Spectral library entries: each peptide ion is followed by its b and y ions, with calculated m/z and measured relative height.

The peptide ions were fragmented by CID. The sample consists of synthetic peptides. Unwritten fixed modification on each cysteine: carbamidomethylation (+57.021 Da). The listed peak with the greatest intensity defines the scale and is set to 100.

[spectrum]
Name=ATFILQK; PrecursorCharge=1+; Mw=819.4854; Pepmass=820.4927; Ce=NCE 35
m/e & height & ion \\
433.24 & 100.00 & b(4) \\
388.26 & 89.99 & y(3) \\
546.33 & 74.02 & b(5) \\
501.34 & 58.01 & y(4) \\
674.39 & 45.00 & b(6) \\
648.41 & 43.99 & y(5) \\
320.16 & 30.00 & b(3) \\
275.17 & 26.00 & y(2) \\
749.46 & 5.00 & y(6) \\

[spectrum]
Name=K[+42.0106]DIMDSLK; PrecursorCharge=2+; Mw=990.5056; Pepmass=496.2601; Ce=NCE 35
m/e & height & ion \\
706.38 & 100.00 & y(6) \\
593.30 & 68.99 & y(5) \\
286.14 & 52.00 & b(2) \\
399.22 & 49.00 & b(3) \\
347.23 & 37.99 & y(3) \\
821.41 & 31.01 & y(7) \\
462.26 & 30.00 & y(4) \\
645.29 & 24.00 & b(5) \\
530.26 & 8.00 & b(4) \\
845.41 & 6.00 & b(7) \\
147.11 & 4.00 & y(1) \\
260.20 & 4.00 & y(2) \\
353.69 & 3.00 & y(6)++ \\
732.32 & 2.00 & b(6) \\

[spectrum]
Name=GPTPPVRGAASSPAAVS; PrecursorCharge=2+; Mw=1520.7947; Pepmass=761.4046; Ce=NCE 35
m/e & height & ion \\
708.88 & 100.00 & b(16)++ \\
659.35 & 45.00 & b(15)++ \\
633.84 & 27.00 & y(14)++ \\
1078.56 & 14.00 & b(12) \\
623.83 & 7.00 & b(14)++ \\
904.50 & 7.00 & b(10) \\
991.53 & 7.00 & b(11) \\
444.25 & 6.00 & y(5) \\
531.28 & 5.00 & y(6) \\
833.46 & 4.00 & b(9) \\
705.40 & 3.00 & b(7) \\
973.51 & 2.00 & y(11) \\
1246.65 & 2.00 & b(14) \\
1266.68 & 2.00 & y(14) \\
1317.69 & 2.00 & b(15) \\
450.23 & 1.00 & b(5) \\
496.27 & 1.00 & b(11)++ \\
549.30 & 1.00 & b(6) \\
689.35 & 1.00 & y(8) \\

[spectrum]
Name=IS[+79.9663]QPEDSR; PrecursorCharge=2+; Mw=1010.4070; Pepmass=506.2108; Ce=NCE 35
m/e & height & ion \\
262.15 & 100.00 & y(2) \\
603.27 & 56.01 & y(5) \\
750.27 & 24.00 & b(6) \\
731.33 & 13.00 & y(6) \\
409.15 & 11.00 & b(3) \\
281.09 & 7.00 & b(2) \\
377.18 & 6.00 & y(3) \\
635.24 & 6.00 & b(5) \\
366.17 & 5.00 & y(6)++ \\
449.67 & 5.00 & y(7)++ \\
175.12 & 4.00 & y(1) \\
302.14 & 2.00 & y(5)++ \\
898.33 & 2.00 & y(7) \\
837.30 & 1.00 & b(7) \\